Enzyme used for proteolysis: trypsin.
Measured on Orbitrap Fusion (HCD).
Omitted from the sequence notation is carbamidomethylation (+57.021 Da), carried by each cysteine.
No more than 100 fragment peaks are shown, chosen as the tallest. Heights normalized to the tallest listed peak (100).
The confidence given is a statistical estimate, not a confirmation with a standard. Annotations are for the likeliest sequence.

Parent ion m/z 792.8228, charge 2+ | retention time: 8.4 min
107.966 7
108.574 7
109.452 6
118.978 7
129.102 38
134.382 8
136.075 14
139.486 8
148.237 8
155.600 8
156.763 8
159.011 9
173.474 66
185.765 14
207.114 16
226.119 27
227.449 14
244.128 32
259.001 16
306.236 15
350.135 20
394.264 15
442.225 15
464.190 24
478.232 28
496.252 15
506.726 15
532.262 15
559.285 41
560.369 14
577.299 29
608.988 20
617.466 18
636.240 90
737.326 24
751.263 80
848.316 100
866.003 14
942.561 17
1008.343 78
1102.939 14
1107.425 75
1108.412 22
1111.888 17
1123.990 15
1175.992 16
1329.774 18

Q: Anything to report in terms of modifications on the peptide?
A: Yes. To report: deamidation on N8.

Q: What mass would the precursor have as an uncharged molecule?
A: 1583.631 Da. Working: subtract the proton mass 1.00728 from the m/z, then multiply by 2.

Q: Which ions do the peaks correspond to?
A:
464.190 y3
636.240 y5
751.263 y6
848.316 y7
1008.343 y8
1107.425 y9
350.135 b3
478.232 b4
577.299 b5
737.326 b6
559.285 b5-H2O
207.114 a2
244.128 int DK
136.075 Y immonium

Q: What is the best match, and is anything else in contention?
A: YADKVCPN(deam)GDCER
Reliability: almost certain, 99%
Other possibilities: none close

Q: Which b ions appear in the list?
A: b3, b4, b5 and b6.

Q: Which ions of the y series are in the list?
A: y3, y5, y6, y7, y8 and y9.